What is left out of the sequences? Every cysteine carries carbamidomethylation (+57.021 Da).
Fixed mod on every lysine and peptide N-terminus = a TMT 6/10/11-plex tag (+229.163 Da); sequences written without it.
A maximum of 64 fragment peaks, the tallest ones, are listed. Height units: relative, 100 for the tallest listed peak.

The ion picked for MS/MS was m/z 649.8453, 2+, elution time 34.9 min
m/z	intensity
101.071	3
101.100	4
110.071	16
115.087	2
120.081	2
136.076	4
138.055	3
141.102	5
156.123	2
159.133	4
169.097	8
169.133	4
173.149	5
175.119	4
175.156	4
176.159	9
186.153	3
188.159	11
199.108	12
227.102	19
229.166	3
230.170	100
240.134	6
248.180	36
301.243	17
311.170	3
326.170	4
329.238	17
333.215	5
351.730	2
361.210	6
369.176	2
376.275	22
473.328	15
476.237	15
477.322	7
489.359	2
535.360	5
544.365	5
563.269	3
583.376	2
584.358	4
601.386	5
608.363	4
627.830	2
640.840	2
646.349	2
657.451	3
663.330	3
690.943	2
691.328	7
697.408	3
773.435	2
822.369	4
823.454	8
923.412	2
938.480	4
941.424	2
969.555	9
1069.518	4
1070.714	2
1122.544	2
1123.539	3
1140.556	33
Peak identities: 101.07 [imm Q], 230.17 [tag ion], 333.22 [a(1)], 361.21 [b(1)], 376.28 [y(1)], 476.24 [b(2)], 477.32 [y(2)], 563.27 [b(3)], 608.36 [y(3)], 640.84 [parent-H2O++], 663.33 [a(4)], 691.33 [b(4)], 822.37 [b(5)], 823.45 [y(5)], 923.41 [b(6)], 938.48 [y(6)]
Call: MDSQMTK
Conf.: very high, 99%
Theoretical neutral mass: 1297.6776 Da | Bond coverage: 6 of 6 | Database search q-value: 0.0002 | Protein match: Syntaxin-1B (STX1B, A0A669EQJ8) | Organism: Oreochromis niloticus | Precursor neutral mass: 1297.676 Da | Residues whose order the peaks leave open: none

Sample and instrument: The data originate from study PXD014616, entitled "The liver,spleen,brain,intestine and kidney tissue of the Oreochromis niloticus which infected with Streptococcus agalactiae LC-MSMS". The specimen is from Oreochromis niloticus niloticus. The sample: fraction: 10. The protease used was trypsin. Instrument used: Q Exactive. Fragmentation used: HCD.